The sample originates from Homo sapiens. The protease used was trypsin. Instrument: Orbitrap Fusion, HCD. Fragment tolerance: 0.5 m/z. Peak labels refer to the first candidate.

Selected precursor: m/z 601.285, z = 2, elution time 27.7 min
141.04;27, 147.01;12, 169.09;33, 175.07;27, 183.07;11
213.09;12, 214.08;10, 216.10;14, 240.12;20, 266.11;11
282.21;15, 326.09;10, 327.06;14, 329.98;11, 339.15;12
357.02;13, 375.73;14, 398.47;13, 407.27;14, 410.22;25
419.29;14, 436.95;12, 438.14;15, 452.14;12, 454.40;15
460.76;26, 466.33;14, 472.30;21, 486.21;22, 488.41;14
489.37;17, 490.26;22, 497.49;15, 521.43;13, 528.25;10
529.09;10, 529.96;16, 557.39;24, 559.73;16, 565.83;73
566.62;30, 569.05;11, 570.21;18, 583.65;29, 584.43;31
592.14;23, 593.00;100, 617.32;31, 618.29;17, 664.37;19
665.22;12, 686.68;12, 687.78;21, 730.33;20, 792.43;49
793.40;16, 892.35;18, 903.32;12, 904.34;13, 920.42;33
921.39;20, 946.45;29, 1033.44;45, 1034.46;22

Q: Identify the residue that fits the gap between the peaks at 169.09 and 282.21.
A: Subtraction gives 113.12, which matches the residue mass of leucine or isoleucine (L/I) (113.08).

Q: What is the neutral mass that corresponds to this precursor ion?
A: From (m/z − 1.00728) × 2 we get 1200.555 Da.

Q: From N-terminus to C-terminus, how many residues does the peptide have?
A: 10 residues in total.

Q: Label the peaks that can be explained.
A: y1 = 175.07, y3 = 419.29, y4 = 490.26, y5 = 664.37, y6 = 792.43, y7 = 920.42, y7²⁺ = 460.76, y8 = 1033.44, y9²⁺ = 565.83, b2 = 169.09, b3 = 282.21, b4 = 410.22, y7-NH3 = 903.32, a2 = 141.04, prec-H2O²⁺ = 592.14, y6 isotope = 793.40, y7 isotope = 921.39, y8 isotope = 1034.46

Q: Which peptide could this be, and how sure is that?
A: APLQQC[+71.0371]AEDR
Probability correct: 85%
Alternatives: something unlisted (15%)